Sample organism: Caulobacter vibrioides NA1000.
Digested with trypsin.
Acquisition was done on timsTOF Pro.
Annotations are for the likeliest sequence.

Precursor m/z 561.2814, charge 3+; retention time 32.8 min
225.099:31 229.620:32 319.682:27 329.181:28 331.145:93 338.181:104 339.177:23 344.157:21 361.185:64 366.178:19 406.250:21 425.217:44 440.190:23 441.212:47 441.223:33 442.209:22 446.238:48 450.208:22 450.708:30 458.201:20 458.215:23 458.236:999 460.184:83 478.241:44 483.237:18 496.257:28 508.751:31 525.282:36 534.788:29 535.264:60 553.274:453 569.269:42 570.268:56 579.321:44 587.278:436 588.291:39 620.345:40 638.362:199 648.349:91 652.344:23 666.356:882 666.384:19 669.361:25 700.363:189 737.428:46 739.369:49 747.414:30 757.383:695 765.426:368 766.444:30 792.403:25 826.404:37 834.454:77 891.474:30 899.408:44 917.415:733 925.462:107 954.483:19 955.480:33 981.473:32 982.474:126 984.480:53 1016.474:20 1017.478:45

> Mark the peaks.
361.185 [y3] | 458.236 [y4] | 229.620 [y4 2+] | 587.278 [y5] | 700.363 [y6] | 757.383 [y7] | 917.415 [y8] | 1016.474 [y9] | 508.751 [y9 2+] | 225.099 [b2] | 338.181 [b3] | 425.217 [b4] | 496.257 [b5] | 553.274 [b6] | 666.356 [b7] | 765.426 [b8] | 925.462 [b9] | 982.474 [b10] | 344.157 [y3-NH3] | 441.212 [y4-NH3] | 569.269 [y5-H2O] | 739.369 [y7-H2O] | 899.408 [y8-H2O] | 450.208 [y8-H2O 2+] | 478.241 [b5-H2O] | 535.264 [b6-H2O] | 648.349 [b7-H2O] | 747.414 [b8-H2O] | 525.282 [a6] | 638.362 [a7] | 737.428 [a8] | 954.483 [a10] | 329.181 [int(LSAG)] | 331.145 [int(C[Carbamidomethyl]GL)] | 460.184 [int(C[Carbamidomethyl]GLE)]

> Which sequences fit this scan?
SHLSAGLVC[Carbamidomethyl]GLEPADR - confident, 99%